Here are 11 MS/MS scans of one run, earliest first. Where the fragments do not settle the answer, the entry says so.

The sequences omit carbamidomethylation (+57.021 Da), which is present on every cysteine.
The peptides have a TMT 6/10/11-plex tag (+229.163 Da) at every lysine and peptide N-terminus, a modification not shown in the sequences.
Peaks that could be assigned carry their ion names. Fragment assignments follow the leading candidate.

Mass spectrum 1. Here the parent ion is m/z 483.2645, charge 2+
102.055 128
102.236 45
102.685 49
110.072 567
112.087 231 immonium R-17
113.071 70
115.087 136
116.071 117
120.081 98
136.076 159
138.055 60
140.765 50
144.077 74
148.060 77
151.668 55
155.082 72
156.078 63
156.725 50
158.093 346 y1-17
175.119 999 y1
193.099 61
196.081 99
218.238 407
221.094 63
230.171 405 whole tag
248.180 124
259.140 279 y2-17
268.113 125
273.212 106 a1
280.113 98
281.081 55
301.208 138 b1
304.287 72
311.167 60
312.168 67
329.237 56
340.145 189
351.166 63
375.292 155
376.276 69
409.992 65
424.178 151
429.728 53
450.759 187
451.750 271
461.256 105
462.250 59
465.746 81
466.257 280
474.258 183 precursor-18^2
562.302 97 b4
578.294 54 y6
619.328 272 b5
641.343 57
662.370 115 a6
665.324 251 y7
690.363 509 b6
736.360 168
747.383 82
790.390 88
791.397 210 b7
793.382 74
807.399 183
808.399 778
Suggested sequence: ASSSGATR
Assignment confidence: 0.80
Competing matches: none found

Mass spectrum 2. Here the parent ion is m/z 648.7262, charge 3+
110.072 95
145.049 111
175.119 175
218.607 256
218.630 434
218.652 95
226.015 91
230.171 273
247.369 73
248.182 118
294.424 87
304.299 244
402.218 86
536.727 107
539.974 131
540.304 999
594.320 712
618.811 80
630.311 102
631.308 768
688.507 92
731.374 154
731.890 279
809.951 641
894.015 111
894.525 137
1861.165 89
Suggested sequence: unknown

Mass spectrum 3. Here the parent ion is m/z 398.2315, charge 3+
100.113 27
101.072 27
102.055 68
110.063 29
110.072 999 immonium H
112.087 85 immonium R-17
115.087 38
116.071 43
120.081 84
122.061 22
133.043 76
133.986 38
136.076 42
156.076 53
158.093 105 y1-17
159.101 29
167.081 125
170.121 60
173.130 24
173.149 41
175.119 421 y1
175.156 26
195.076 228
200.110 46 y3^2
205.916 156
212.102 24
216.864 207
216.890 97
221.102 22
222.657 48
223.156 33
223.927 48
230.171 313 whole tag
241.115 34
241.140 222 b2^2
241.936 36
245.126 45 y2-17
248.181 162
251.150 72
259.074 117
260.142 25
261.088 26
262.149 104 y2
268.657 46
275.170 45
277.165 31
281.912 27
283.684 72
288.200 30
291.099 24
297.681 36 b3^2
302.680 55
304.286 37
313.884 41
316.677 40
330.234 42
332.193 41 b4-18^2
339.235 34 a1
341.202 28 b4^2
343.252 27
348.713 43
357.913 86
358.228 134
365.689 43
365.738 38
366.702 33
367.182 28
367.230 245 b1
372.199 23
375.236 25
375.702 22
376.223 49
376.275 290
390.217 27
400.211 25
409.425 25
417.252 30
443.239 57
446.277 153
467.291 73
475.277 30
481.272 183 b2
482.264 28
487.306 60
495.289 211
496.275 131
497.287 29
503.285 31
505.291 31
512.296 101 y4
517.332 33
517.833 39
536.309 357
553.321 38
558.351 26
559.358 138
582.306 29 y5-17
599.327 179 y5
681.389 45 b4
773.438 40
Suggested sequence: HNLSLHSR
Assignment confidence: 0.90
Competing matches: none found
Share of listed intensity explained: 39%

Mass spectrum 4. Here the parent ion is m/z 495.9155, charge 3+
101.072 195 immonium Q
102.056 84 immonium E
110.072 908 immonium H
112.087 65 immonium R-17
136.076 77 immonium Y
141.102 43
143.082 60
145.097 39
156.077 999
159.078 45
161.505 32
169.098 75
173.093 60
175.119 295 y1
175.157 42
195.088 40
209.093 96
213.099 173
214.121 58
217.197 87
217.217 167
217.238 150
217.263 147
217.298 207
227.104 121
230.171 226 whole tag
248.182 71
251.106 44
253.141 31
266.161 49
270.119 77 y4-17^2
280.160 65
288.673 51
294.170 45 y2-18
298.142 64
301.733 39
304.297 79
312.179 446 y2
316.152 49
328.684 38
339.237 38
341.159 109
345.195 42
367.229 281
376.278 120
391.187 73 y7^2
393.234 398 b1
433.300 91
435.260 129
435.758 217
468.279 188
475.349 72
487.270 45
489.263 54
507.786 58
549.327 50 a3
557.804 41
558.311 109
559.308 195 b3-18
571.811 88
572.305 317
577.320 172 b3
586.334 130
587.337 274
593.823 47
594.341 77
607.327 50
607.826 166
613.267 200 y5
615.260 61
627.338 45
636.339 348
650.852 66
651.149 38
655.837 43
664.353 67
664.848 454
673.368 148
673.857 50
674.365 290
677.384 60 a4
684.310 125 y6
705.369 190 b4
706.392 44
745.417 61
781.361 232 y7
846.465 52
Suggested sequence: YPSQPAGEDHR
Assignment confidence: 0.90
Competing matches: none found
Share of listed intensity explained: 35%

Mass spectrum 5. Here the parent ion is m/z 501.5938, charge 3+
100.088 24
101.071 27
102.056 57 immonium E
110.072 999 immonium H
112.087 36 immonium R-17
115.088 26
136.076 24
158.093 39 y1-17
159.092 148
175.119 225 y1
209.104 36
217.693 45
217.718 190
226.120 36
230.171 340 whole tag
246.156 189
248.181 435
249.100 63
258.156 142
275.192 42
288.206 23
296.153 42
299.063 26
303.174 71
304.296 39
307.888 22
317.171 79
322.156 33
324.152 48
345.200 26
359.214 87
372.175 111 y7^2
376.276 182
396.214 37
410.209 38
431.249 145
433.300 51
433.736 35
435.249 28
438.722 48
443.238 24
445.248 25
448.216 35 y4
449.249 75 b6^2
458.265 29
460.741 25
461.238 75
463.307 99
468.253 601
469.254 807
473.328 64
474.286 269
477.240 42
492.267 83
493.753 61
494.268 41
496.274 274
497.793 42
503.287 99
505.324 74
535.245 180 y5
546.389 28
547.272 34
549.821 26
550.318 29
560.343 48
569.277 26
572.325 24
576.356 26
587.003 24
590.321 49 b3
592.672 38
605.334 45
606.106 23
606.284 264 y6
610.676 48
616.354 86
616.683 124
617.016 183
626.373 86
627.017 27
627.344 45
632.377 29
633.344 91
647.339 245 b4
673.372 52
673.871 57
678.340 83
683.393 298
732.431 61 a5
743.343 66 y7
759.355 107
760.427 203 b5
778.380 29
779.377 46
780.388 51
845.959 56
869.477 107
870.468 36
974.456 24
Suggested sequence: CSLGLHASGSER
Assignment confidence: 0.90
Competing matches: none found
Share of listed intensity explained: 29%

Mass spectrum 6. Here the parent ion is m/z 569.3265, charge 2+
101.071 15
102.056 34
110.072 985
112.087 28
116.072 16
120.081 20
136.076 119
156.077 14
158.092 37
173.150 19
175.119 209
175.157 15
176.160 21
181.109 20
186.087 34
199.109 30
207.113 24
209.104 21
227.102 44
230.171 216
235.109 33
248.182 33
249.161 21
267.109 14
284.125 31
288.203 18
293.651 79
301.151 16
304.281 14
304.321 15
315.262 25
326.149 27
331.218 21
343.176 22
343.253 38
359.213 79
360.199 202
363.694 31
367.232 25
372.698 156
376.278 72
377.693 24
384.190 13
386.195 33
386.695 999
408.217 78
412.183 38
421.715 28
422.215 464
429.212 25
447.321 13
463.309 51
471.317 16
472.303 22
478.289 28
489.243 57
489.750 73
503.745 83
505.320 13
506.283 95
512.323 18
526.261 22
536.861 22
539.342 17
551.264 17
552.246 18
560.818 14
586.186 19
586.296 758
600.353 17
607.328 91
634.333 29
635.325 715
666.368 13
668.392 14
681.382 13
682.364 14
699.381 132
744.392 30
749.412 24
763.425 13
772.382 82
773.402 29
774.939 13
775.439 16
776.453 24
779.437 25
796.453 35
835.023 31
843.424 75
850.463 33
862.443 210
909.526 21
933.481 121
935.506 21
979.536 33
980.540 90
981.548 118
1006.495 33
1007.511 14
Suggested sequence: no peptide assigned

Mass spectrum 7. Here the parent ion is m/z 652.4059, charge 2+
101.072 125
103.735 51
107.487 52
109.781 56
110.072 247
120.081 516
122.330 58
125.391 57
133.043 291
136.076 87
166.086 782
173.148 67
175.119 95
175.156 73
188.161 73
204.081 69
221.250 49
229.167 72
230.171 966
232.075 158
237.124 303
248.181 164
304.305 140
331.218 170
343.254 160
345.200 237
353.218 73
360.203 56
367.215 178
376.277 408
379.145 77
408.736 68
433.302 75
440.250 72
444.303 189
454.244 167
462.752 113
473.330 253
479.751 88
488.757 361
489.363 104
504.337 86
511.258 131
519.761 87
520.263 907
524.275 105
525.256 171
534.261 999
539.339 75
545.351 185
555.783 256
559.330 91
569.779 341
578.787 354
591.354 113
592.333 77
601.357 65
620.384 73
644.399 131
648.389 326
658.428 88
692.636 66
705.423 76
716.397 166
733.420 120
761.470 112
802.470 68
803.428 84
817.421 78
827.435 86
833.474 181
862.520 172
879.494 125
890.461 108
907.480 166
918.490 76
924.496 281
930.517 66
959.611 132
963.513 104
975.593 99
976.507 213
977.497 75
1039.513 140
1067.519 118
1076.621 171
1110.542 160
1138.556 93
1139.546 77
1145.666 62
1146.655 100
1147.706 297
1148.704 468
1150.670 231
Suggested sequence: unknown

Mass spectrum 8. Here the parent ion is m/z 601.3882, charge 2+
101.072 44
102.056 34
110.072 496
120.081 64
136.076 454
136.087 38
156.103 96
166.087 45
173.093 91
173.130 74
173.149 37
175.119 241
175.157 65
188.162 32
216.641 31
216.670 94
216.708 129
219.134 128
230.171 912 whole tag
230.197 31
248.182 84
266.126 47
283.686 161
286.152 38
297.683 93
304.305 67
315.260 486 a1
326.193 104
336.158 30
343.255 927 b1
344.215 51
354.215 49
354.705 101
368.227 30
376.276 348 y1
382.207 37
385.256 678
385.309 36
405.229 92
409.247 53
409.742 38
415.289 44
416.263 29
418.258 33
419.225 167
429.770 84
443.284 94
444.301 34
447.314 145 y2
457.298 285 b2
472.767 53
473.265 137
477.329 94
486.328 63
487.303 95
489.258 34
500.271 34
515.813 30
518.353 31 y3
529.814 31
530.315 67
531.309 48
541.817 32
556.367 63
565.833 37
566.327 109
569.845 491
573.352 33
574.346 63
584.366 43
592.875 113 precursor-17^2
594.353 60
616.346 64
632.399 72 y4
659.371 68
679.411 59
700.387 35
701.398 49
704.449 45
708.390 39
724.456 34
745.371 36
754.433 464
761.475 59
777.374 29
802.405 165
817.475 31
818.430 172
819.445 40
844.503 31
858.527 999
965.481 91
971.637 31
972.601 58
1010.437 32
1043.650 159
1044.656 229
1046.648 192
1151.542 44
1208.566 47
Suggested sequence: LNINAAK
Assignment confidence: 0.75
Competing matches: none found
Apparently also in the isolation window: IGGHGGEYGEEALQR, charge 3, m/z 601.31; its peaks: y1 at 175.119 | y3 at 416.263 | y4 at 487.303 | y5 at 616.346 | y7 at 802.405 | y10 at 1151.542

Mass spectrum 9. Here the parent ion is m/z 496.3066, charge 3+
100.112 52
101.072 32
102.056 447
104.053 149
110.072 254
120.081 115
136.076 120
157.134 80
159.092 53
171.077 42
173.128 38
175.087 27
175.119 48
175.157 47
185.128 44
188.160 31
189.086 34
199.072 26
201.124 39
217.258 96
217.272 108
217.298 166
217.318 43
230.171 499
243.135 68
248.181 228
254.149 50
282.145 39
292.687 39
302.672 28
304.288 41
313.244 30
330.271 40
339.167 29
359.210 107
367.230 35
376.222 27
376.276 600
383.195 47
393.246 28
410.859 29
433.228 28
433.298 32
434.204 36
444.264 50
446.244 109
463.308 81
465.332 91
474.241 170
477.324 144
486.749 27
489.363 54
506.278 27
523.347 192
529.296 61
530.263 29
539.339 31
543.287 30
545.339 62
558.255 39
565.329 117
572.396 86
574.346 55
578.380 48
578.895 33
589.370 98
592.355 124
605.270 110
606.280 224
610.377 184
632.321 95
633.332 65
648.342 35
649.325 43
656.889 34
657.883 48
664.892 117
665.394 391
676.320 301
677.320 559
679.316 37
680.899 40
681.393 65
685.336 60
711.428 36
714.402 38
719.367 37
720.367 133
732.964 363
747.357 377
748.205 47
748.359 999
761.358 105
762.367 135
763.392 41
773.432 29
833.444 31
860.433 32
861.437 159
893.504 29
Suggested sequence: unassigned

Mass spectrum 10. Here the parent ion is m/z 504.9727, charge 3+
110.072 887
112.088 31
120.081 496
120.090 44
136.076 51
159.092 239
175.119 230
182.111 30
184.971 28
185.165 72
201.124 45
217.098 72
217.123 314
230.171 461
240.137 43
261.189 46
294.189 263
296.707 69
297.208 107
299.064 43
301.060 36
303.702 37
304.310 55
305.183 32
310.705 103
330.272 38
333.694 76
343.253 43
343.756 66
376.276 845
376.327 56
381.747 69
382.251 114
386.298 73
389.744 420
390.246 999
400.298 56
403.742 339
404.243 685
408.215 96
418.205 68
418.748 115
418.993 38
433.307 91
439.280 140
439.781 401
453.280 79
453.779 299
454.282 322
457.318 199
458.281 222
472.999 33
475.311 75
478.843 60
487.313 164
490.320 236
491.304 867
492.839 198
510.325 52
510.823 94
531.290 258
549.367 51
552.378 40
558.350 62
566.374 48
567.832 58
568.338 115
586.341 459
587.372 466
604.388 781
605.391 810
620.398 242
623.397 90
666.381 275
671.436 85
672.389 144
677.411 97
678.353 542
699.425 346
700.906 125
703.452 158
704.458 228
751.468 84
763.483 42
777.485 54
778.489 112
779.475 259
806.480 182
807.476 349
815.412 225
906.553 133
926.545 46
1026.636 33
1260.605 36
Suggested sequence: no reliable match
Some peaks fit a peptide that may have been co-isolated: LDQIHFINER, charge 3, m/z 505.28; its peaks: y1 at 175.119 | y3 at 418.205 | b2 at 458.281 | y4 at 531.290 | b3 at 586.341 | y5 at 678.353 | b4 at 699.425 | y6 at 815.412

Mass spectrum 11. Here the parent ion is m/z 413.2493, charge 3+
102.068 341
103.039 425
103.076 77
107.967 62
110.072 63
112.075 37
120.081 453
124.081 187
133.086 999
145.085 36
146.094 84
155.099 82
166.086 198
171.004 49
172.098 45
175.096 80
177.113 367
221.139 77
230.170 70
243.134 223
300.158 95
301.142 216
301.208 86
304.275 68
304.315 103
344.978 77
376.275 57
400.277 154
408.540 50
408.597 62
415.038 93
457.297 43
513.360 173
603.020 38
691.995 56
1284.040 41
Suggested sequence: no peptide assigned

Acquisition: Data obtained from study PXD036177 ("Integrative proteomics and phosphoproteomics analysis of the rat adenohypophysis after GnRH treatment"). Taxon: Rattus norvegicus. Sample conditions: material: adenohypophysis; multiplexed conditions: negative control and GnRH (gonadorelin) treated. Protease used: trypsin. Tandem mass spectra were obtained on Q Exactive HF by means of HCD fragmentation.